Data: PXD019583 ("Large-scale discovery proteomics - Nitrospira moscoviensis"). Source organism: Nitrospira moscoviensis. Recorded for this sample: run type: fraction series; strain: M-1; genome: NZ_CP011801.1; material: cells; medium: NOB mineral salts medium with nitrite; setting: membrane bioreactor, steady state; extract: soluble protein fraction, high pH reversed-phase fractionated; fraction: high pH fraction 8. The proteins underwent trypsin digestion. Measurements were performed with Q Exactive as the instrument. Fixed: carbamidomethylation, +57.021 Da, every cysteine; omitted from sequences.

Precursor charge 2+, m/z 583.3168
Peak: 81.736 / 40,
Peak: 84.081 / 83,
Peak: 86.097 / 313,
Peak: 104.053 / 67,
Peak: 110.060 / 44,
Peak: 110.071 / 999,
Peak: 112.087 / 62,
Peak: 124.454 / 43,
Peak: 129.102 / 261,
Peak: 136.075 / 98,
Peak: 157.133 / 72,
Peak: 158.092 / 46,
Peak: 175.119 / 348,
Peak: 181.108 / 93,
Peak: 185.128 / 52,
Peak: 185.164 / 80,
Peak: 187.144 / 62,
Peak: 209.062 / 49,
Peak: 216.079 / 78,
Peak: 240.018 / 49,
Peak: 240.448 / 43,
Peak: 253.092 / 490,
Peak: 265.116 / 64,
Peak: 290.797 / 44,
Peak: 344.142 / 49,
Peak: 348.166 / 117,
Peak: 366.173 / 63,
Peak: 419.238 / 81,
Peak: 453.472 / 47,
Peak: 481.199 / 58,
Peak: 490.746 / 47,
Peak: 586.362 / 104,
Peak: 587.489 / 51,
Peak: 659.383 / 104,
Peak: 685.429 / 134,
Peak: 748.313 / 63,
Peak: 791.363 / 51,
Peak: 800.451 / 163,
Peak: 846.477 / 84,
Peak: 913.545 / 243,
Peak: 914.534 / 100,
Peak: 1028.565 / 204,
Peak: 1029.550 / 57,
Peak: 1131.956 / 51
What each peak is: Imm-L/I 86.10 | Imm-H 110.07 | Imm-R-NH3 112.09 | y1-NH3 158.09 | y1 175.12 | b2 253.09 | internal DLD 344.14 | b3-H2O 348.17 | b3 366.17 | b4 481.20 | y5 586.36 | y6 685.43 | y7 800.45 | y8 913.55 | y9 1028.57
Best match: HDLDVIVQAR (prob. 99%)
Molecular formula: C50H84N16O16 | Theoretical neutral mass: 1164.6251 Da | Precursor error: -5.2 ppm | Share of listed intensity explained: 62% | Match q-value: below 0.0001 | From protein: Putative helicase (NITMOv2_3787, A0A0K2GGT4) | Species: Nitrospira moscoviensis | Residues the ladder does not order: I6-A9